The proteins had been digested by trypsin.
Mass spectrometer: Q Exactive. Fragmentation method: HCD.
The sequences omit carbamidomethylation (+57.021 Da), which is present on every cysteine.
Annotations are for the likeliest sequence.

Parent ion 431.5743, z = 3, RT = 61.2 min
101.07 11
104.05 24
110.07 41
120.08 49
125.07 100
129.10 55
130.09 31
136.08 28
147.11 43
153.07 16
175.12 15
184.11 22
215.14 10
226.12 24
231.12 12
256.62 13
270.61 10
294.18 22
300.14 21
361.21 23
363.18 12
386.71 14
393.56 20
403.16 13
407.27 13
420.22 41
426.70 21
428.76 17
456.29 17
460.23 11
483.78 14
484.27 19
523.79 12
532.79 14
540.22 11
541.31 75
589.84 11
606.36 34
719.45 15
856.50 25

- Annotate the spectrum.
    147.11 y1
  294.18 y2
  407.27 y3
  606.36 y5
  719.45 y6
  856.50 y7
  428.76 y7 2+
  541.31 y9 2+
  361.21 y9 3+
  589.84 y10 2+
  393.56 y10 3+
  129.10 y1-H2O
  130.09 y1-NH3
  484.27 y8-NH3 2+
  184.11 a2
  226.12 internal-PQ
  363.18 internal-PQH
  460.23 internal-PPQH
  101.07 imm Q
  110.07 imm H
  120.08 imm F

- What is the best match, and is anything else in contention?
  NPPQHIAQLFK 99%